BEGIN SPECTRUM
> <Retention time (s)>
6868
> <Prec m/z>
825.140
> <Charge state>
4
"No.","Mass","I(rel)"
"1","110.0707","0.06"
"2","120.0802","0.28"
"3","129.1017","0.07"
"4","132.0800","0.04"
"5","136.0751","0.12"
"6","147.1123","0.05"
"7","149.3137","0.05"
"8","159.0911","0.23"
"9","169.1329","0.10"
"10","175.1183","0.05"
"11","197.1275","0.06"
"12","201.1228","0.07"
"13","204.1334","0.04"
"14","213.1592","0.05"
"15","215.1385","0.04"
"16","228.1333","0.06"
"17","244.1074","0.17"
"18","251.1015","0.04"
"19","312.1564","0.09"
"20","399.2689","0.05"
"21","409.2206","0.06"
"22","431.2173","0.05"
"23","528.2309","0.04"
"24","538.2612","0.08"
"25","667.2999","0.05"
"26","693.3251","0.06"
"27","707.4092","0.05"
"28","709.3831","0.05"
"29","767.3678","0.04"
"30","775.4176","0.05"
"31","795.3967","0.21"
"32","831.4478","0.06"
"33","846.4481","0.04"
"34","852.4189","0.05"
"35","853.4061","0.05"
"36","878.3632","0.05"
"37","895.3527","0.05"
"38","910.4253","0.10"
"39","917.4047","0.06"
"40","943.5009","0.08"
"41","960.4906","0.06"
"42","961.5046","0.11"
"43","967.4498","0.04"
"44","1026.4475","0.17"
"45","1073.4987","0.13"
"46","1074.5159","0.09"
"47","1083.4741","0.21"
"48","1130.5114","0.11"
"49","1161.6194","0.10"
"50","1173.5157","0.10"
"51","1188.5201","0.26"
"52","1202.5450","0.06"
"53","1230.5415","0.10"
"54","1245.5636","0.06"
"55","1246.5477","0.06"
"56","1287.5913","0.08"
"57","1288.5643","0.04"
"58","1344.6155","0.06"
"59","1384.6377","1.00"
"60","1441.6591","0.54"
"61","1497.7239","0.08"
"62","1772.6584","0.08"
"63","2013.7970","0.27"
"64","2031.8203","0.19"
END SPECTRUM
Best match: TIHEGTGAGSDFLGWVD(+57.02)LPVDYDKEEFSR
How sure: 45%
Alternative assignments: TIHEGTGAGSD(+57.02)FLGWVDLPVDYDKEEFSR 15%; TIH(+57.02)EGTGAGSDFLGWVDLPVDYDKEEFSR 5%
Positional isomers that this scan does not fully resolve.
Fragment assignments, assuming the first: 110.07 [immonium H], 120.08 [immonium F], 136.08 [immonium Y], 159.09 [immonium W], 175.12 [y1], 197.13 [b2-H2O], 215.14 [b2], 244.11 [internal GW], 312.16 [internal PVD], 409.22 [y3], 538.26 [b5], 667.30 [y5], 767.37 [b8], 795.40 [y6], 910.43 [y7], 1026.45 [b11], 1073.50 [y8], 1173.52 [b12], 1188.52 [y9], 1287.59 [y10], 1384.64 [y11], 1497.72 [y12]

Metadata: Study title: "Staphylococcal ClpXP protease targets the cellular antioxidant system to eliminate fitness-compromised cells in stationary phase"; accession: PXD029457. Taxonomy: Staphylococcus aureus. Peptides were produced with trypsin as the protease. Spectra were acquired on Orbitrap Fusion Lumos.